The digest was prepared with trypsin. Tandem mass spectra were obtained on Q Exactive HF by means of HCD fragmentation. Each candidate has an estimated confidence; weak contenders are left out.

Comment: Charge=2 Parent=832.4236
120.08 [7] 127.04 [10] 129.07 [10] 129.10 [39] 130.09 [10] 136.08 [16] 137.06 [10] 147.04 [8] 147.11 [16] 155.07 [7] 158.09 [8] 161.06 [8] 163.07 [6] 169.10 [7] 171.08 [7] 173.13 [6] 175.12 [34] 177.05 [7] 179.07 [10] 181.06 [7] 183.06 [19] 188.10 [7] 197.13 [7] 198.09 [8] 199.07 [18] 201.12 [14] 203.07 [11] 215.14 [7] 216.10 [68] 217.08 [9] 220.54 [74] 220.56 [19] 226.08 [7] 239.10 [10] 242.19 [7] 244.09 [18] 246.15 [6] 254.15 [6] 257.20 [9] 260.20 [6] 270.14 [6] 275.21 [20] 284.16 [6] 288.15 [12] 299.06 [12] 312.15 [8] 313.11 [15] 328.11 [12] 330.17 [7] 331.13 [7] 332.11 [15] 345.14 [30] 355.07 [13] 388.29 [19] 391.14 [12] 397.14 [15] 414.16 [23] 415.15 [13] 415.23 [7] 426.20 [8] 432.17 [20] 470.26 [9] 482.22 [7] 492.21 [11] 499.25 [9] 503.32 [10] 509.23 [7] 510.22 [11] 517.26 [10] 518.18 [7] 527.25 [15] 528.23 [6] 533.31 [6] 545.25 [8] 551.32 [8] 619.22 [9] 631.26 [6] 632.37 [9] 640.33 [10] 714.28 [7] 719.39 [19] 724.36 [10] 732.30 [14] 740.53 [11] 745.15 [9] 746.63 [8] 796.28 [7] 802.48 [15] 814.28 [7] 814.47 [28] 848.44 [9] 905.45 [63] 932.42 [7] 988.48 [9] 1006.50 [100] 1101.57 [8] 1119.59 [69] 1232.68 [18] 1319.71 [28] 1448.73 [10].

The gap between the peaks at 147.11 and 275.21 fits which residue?
The observed gap, 128.10, agrees with the residue mass of lysine (K), 128.09.

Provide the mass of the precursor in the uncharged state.
The neutral mass is 1662.833 Da, from (m/z − 1.00728) × 2.

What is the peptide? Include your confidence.
TNESLLTGESEDIKK - 99%

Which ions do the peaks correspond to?
- y9, 1006.50
- y10, 1119.59
- b2, 216.10
- y8, 905.45
- y1-H2O, 129.10
- b3, 345.14
- y12, 1319.71
- b4-H2O, 414.16
- b4, 432.17
- y2, 275.21
- y3, 388.29
- y6, 719.39
- b2-NH3, 199.07
- internal NE, 244.09
- y11, 1232.68
- y1, 147.11
- internal SED, 332.11
- b5-H2O, 527.25
- internal NES-H2O, 313.11
- internal SL, 201.12
- b4-NH3, 415.15
- b3-NH3, 328.11
- y4, 503.32
- b6-H2O, 640.33
- y13, 1448.73
- a5, 517.26
- y1-NH3, 130.09
- y5, 632.37
- internal ES, 217.08
- y7, 848.44
- y2-H2O, 257.20
- y10-H2O, 1101.57
- internal ESL-H2O, 312.15
- b2-H2O, 198.09
- b5, 545.25
- internal LT, 215.14
- internal LT-H2O, 197.13
- internal NES, 331.13
- internal NE-H2O, 226.08
- internal IK, 242.19
- a2, 188.10
- internal ESL, 330.17
- internal SL-CO, 173.13
- b5-NH3, 528.23

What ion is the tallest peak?
The annotation at m/z 1006.50 is y9, which stands for the last 9 residues (TGESEDIKK), charge 1+.